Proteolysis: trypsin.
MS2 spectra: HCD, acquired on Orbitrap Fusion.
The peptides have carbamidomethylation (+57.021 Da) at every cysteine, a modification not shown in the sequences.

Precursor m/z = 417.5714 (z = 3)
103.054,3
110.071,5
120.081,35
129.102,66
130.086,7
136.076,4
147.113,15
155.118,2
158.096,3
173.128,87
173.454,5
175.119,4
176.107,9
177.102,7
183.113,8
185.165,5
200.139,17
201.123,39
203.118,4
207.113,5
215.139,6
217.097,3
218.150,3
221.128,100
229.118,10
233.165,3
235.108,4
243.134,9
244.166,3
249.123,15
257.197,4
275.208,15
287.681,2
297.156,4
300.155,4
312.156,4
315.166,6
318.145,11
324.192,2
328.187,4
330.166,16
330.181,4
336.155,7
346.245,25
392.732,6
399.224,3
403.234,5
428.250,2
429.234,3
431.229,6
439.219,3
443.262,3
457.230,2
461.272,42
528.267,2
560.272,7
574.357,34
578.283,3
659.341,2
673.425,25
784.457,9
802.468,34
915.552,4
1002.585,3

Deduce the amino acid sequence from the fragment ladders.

Charge 3+ and m/z 417.5714 put the neutral mass of the precursor at 1249.692 Da.

The y ions, taken from the C-terminus, build up from water plus a proton (19.018):
y1 147.113: +128.095 = K
y2 275.208: +128.095 = K
y3 346.245: +71.037 = A
y4 461.272: +115.027 = D
y5 574.357: +113.085 = L/I
y6 673.425: +99.068 = V
y7 802.468: +129.043 = E
y8 915.552: +113.084 = L/I
y9 1002.585: +87.033 = S
Gap between the last y ion and the whole peptide (MH+): 248.11 = tentatively F + T, order unknown

b ladder, starting at 1.007 for a proton, read from the N-terminus:
b2 249.123: +248.116 = tentatively F + T, order unknown
b3 336.155: +87.032 = S
b5 578.283: +242.128 = tentatively E + L/I, or K + N, order unknown

Reading, N- to C-terminus: <gap 248.116>SLEVLDAKK (unresolved stretches are given as masses). Mass does not tell L from I, so L stands for either.

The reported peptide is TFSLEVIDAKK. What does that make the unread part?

The gap of 248.116 is TF, calculated 248.116.
Its calculated mass is 1249.692 Da, and the precursor gives 1249.692.

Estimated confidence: confident, 99%
Ions assigned: 120.081 is immonium F, 129.102 is y1-H2O, 130.086 is y1-NH3, 147.113 is y1, 173.128 is int(SL-CO), 183.113 is int(SL-H2O), 200.139 is int(AK), 201.123 is int(SL), 207.113 is int(FS-CO), 215.139 is int(LE-CO), 217.097 is int(FS-H2O), 221.128 is a2, 229.118 is int(EV), 235.108 is int(FS), 243.134 is int(LE), 249.123 is b2, 257.197 is y2-H2O, 275.208 is y2, 287.681 is y5++, 300.155 is int(IDA), 312.156 is int(SLE-H2O), 315.166 is int(DAK), 318.145 is b3-H2O, 328.187 is int(VID), 330.166 is int(SLE), 336.155 is b3, 346.245 is y3, 392.732 is y7-H2O++, 399.224 is int(VIDA), 428.250 is int(IDAK), 429.234 is int(SLEV), 431.229 is b4-H2O, 443.262 is y4-H2O, 457.230 is int(EVID), 461.272 is y4, 560.272 is b5-H2O, 574.357 is y5, 578.283 is b5, 659.341 is b6-H2O, 673.425 is y6, 784.457 is y7-H2O, 802.468 is y7, 915.552 is y8, 1002.585 is y9